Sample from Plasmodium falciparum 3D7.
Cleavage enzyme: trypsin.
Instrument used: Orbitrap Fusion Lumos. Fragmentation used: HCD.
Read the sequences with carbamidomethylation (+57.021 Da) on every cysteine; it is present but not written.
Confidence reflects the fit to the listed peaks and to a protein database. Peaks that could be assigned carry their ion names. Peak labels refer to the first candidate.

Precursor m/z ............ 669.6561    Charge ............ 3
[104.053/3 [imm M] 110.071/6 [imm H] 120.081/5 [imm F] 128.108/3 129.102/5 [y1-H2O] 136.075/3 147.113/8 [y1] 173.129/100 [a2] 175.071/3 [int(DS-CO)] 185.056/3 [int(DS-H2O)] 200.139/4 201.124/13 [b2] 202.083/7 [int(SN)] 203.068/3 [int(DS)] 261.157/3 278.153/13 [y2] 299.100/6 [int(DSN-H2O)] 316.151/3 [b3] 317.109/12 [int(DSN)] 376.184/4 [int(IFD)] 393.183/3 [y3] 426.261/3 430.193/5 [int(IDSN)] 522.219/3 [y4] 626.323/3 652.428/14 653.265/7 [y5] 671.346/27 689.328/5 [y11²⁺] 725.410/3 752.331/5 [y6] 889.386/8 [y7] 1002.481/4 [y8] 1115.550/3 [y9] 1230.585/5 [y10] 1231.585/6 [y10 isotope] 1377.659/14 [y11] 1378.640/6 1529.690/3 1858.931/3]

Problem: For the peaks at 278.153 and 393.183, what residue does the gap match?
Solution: For a gap of 115.030, the match is aspartate (D), with residue mass 115.027.

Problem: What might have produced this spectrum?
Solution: SIDSNIFDLLHVMEDMK
Chance of being right: 99%
Runners-up: -

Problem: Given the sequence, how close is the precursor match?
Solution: m/z calculated: 669.6569. Resulting error: -1.2 ppm.